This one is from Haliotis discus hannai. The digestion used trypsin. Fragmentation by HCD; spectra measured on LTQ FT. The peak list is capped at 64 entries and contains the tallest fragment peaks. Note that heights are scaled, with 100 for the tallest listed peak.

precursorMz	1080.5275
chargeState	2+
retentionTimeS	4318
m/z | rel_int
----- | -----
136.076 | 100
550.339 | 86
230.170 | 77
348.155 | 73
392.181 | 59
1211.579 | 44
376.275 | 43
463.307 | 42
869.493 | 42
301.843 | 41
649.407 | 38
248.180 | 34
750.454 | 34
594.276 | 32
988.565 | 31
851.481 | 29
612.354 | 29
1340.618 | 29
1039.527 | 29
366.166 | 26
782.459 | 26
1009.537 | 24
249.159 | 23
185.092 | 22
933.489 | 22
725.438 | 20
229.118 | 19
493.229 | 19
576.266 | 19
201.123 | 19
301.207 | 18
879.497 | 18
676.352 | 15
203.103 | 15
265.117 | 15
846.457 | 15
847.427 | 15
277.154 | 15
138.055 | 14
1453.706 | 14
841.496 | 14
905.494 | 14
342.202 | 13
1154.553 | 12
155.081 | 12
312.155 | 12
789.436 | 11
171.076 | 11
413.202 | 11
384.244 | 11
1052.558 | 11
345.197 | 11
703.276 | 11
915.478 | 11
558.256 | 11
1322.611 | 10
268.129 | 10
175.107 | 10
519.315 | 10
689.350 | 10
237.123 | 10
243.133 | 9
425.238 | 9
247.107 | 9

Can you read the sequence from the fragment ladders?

Charge 2+ and m/z 1080.5275 put the neutral mass of the precursor at 2159.040 Da.

Here is the y series, read from the C-terminus and starting from water plus a proton (19.018):
y1 376.275: +357.257 = K(+229.16)
y2 463.307: +87.032 = S
y3 550.339: +87.032 = S
y4 649.407: +99.068 = V
y5 750.454: +101.047 = T
y6 879.497: +129.043 = E
y7 1039.527: +160.030 = C(+57.02)
y8 1154.553: +115.026 = D
y9 1211.579: +57.026 = G
y10 1340.618: +129.039 = E
y11 1453.706: +113.088 = L/I
Step from the final y ion to the whole peptide (MH+): 706.34 = an unread stretch

b ions read from the N-terminal end; the starting point is a proton (1.007):
b2 203.103: +202.096 = possibly A + M, or T + T
b3 366.166: +163.063 = Y
b5 594.276: +228.110 = possibly D + L/I, or E + V, or M + P

Joining the ladders at b 594.276 and y 1453.706: 113.07 = L/I

From these steps alone: [202.096]Y[228.110]LLEGDC[+57.0215]ETVSSK[+229.1629]. L = Leu or Ile.

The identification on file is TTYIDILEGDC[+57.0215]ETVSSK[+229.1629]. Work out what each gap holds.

202.096: TT, 202.095 by calculation
228.110: ID, 228.111 by calculation
Its calculated mass is 2159.051 Da, and the precursor gives 2159.040.

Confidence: high, 90%
Marked peaks: 136.08 = imm. Y, 175.11 = a2, 185.09 = b2-H2O, 201.12 = int TV, 203.10 = b2, 229.12 = int ID, 230.17 = whole tag, 237.12 = int TY-CO, 243.13 = int LE, 247.11 = int TY-H2O, 249.16 = int YI-CO, 265.12 = int TY, 277.15 = int YI, 342.20 = int IDI, 348.16 = b3-H2O, 366.17 = b3, 376.28 = y1, 392.18 = int YID, 463.31 = y2, 493.23 = int TYID, 550.34 = y3, 576.27 = b5-H2O, 594.28 = b5, 649.41 = y4, 689.35 = b6-H2O, 750.45 = y5, 879.50 = y6, 1039.53 = y7, 1154.55 = y8, 1211.58 = y9, 1322.61 = y10-H2O, 1340.62 = y10, 1453.71 = y11